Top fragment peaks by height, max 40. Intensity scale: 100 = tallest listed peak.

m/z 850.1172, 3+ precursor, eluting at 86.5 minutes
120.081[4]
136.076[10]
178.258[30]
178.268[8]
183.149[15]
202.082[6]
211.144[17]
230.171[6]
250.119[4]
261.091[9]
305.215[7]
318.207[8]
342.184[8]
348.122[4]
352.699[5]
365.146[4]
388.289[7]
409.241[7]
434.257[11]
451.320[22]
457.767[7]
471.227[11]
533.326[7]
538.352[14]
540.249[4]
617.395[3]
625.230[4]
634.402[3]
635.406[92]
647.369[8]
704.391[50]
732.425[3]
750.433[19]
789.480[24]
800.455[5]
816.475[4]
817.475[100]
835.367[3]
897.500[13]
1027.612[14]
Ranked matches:
#1 [TMTpro]-EVNGLPIMESNYFDPSK[TMTpro] - 99%
Mods: a TMTpro tag on the N-terminus and a TMTpro tag on K17 | Chemical formula: C102[13C]14H180N22[15N]4O35S | Cleavages seen: 11 of 16 | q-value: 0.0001 | Protein match: NADH dehydrogenase [ubiquinone] 1 beta subcomplex subunit 11, mitochondrial (Ndufb11, O09111) | Neutral mass: 2547.330 Da | Stretches of unproven order: P6-I7, M8-Y12
Assignments:
imm. F	120.081
imm. Y	136.076
int(LP-CO)	183.149
int(SN)	202.082
int(LP)	211.144
int(ME)	261.091
tag ion	305.215
y(3)++	318.207
int(PIM)	342.184
int(MES)	348.122
int(SNY)	365.146
b(1)+	434.257
y(1)+	451.320
int(PIME)	471.227
b(2)+	533.326
y(2)+	538.352
y(3)-H2O+	617.395
y(3)+	635.406
b(3)+	647.369
b(4)+	704.391
y(4)-H2O+	732.425
y(4)+	750.433
a(5)+	789.480
b(5)-NH3+	800.455
b(5)+	817.475
y(5)+	897.500
b(7)+	1027.612

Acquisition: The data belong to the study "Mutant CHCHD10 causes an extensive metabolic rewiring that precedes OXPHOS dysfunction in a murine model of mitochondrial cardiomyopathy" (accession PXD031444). Sampled organism(s): Mus musculus. Cleaved with trypsin. For these measurements the instrument was Orbitrap Fusion Lumos and fragmentation was done by HCD.